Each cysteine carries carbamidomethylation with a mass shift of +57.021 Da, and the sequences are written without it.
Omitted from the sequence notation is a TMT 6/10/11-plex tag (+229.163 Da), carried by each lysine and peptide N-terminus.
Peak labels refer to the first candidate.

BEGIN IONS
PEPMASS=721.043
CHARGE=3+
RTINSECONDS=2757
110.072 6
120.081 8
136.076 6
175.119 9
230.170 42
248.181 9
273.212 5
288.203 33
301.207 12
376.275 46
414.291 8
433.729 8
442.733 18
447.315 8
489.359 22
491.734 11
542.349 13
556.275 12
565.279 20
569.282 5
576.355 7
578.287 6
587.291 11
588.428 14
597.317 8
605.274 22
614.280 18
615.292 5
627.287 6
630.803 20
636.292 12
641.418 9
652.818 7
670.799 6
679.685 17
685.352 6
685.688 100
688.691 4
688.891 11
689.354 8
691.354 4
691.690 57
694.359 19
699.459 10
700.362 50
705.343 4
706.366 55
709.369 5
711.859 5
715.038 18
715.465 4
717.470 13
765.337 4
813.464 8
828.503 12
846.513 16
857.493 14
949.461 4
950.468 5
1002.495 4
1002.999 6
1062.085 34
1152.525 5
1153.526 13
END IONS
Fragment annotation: y1 +K = 376.275; y2 +L = 489.359; y3 +V = 588.428; y4 +E = 717.470; y5 +E = 846.513; y9^2 = 652.818; b1 +A = 301.207; b2 +L = 414.291; b3 +Q = 542.349; b4 +V = 641.418; b6 +TD = 857.493; y4-18 = 699.459; y5-18 = 828.503; y6-17^2 = 491.734; a1 = 273.212; precursor-18^3 = 715.038; imm(F) = 120.081; cleaved tag = 230.170
Rank 1: ALQVTDGTFDEEVLK with a calcium ion in place of two protons (+37.947 Da) (unlocalised) (90%)
From protein: Thioredoxin (trxA, A0A6P1ZII2)
Species: Oceanidesulfovibrio marinus
Precursor neutral mass: 2160.107 Da

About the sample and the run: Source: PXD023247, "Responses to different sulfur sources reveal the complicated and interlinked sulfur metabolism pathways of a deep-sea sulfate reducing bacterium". The sample was prepared from Oceanidesulfovibrio marinus. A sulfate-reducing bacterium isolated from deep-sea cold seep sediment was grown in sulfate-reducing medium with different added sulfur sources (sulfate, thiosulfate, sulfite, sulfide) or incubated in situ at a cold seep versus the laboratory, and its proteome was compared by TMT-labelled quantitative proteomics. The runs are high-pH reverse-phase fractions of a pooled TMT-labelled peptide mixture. Sample conditions: run type: fraction series; strain: CS1; material: cells. Peptides were generated by digestion with trypsin. Data were collected with HCD fragmentation on Q Exactive Plus.